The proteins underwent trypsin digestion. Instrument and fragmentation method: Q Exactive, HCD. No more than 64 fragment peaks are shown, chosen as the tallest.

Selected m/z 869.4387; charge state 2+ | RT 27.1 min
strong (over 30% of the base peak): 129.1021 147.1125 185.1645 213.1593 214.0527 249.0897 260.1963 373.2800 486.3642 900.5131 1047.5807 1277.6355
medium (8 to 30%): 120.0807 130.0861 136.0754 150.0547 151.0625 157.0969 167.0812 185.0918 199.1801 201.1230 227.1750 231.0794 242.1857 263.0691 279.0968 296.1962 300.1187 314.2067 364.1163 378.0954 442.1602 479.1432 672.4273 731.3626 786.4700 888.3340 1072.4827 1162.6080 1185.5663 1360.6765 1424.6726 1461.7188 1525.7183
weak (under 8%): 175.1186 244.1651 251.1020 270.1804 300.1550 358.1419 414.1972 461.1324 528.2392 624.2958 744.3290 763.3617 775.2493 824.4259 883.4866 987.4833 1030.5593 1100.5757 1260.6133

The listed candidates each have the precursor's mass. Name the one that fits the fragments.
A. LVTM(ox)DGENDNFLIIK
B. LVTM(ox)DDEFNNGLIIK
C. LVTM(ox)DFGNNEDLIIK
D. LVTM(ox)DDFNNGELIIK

Final answer: D, LVTM(ox)DDFNNGELIIK. b and y ion matches: 11 for A, 12 for B, 11 for C and 15 for D.

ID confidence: confident, 99%
Fragment assignments: 120.0807: immonium F; 129.1021: y1-H2O; 130.0861: y1-NH3; 147.1125: y1; 185.1645: a2; 199.1801: int(LI-CO); 201.1230: int(VT); 213.1593: b2; 227.1750: int(LI); 231.0794: int(TM(ox)-H2O); 242.1857: y2-H2O; 249.0897: int(TM(ox)); 260.1963: y2; 263.0691: int(M(ox)D); 296.1962: b3-H2O; 300.1550: int(GEL); 314.2067: b3; 364.1163: int(TM(ox)D); 373.2800: y3; 378.0954: int(M(ox)DD); 414.1972: int(NGEL); 479.1432: int(TM(ox)DD); 486.3642: y4; 672.4273: y6; 731.3626: y13-CH4SO(2+); 763.3617: y13(2+); 786.4700: y7; 883.4866: y8-NH3; 900.5131: y8; 1030.5593: y9-NH3; 1047.5807: y9; 1162.6080: y10; 1260.6133: y11-NH3; 1277.6355: y11; 1360.6765: y12-CH4SO; 1424.6726: y12; 1461.7188: y13-CH4SO; 1525.7183: y13